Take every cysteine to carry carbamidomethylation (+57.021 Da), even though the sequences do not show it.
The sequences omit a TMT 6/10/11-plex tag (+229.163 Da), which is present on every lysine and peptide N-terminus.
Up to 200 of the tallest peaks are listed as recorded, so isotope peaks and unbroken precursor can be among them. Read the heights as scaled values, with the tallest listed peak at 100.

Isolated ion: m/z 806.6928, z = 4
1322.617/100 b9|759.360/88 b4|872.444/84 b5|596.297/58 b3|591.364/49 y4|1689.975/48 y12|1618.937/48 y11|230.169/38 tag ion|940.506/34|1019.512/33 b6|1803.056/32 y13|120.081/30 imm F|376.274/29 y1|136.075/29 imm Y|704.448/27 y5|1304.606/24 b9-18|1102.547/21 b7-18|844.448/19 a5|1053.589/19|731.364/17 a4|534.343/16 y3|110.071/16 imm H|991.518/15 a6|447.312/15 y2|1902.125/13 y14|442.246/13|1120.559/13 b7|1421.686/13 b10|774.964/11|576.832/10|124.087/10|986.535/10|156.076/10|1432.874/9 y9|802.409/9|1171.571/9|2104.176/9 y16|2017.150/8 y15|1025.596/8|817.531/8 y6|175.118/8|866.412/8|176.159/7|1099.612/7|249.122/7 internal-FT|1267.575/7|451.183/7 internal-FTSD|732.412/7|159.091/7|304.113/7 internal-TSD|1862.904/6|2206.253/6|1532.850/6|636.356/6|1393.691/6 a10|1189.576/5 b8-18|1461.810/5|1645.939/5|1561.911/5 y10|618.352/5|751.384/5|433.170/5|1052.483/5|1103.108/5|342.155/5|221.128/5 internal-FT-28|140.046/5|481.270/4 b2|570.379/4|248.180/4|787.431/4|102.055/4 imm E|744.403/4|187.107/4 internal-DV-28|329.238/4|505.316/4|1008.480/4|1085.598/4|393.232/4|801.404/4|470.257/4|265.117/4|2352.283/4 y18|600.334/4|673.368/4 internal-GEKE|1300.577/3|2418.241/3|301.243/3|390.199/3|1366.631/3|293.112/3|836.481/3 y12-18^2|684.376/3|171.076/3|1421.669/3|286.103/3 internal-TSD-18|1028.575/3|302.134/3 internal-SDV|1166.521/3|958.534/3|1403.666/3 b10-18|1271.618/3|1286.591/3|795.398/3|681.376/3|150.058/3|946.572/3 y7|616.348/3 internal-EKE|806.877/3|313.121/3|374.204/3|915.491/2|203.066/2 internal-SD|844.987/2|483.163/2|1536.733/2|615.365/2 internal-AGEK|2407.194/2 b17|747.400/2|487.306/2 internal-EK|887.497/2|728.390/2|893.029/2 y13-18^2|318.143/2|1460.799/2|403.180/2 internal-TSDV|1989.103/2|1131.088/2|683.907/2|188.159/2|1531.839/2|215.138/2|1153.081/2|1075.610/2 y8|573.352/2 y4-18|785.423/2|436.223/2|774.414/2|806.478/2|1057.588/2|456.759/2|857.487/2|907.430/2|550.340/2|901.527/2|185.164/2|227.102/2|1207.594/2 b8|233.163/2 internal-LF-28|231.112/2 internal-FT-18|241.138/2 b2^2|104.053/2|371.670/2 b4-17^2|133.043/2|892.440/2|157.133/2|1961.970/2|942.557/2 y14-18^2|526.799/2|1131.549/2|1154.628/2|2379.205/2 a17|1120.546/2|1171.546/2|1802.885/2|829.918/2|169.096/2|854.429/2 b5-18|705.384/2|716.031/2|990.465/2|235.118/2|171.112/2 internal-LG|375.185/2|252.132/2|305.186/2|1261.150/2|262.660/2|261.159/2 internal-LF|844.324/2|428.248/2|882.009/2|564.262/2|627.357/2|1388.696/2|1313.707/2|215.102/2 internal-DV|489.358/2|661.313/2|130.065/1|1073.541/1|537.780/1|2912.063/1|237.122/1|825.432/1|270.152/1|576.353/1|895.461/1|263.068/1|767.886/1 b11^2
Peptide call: NHDYLFTSDVIAGEKEEILGSAK
Est. probability: 99%
Modified residues: only the fixed ones
Theoretical neutral mass: 3222.7381 Da
Mass error: +1.2 ppm
Bond coverage: 21 of 22
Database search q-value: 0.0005
Residues whose order the peaks leave open: N1-H2

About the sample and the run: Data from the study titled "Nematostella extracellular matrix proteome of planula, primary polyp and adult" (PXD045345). The specimen is from Nematostella vectensis. Recorded for this sample: material: decellularized mesoglea (extracellular matrix). Proteins were subjected to digestion with trypsin. The instrument used was Q Exactive.